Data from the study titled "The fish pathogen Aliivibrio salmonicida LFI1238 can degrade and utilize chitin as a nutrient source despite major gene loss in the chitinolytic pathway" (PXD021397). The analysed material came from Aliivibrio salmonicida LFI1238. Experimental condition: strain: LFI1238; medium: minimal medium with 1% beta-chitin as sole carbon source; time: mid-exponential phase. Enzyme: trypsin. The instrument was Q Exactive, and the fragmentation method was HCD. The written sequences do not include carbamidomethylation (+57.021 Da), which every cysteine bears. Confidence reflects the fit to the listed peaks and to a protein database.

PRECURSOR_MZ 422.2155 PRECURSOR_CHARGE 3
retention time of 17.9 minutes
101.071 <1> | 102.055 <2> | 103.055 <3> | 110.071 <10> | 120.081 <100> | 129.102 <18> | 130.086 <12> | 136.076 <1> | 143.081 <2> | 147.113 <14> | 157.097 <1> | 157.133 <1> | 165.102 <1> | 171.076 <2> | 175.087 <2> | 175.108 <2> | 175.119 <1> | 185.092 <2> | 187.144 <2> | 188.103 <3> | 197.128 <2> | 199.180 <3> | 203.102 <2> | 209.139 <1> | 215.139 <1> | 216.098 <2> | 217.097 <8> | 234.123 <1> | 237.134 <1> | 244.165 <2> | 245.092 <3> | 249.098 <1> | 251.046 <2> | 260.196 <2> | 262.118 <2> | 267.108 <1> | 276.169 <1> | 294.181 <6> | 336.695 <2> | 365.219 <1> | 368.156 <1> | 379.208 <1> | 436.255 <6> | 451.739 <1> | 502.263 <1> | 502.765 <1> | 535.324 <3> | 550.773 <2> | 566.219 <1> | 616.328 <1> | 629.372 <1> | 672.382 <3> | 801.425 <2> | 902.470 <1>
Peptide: FNTTEHVAAFK
Confidence: 99%
Could also be: -
Bonds covered: 9 of 10 | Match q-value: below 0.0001 | Protein: UPF0319 protein VSAL_I2129 (VSAL_I2129, B6EI75) | Protein positions: 153-163 | Neutral mass: 1263.625 Da | Order not fixed by the main ion series: F1-N2
Assigned peaks: Imm-E = 102.06; Imm-H = 110.07; Imm-F = 120.08; y1-H2O = 129.10; y1-NH3 = 130.09; AA internal = 143.08; y1 = 147.11; TT-CO internal = 175.11; TT-H2O internal = 185.09; NT-CO internal = 188.10; TT internal = 203.10; HV-CO internal = 209.14; NT internal = 216.10; a2 = 234.12; HV internal = 237.13; b2-NH3 = 245.09; EH-H2O internal = 249.10; b2 = 262.12; EH internal = 267.11; y2-H2O = 276.17; y2 = 294.18; y6²⁺ = 336.70; y3 = 365.22; TEH internal = 368.16; HVAA internal = 379.21; y4 = 436.26; y8²⁺ = 451.74; y9²⁺ = 502.26; y9²⁺ M+1 = 502.77; y5 = 535.32; y10-NH3²⁺ = 550.77; y6 = 672.38; y7 = 801.43; y8 = 902.47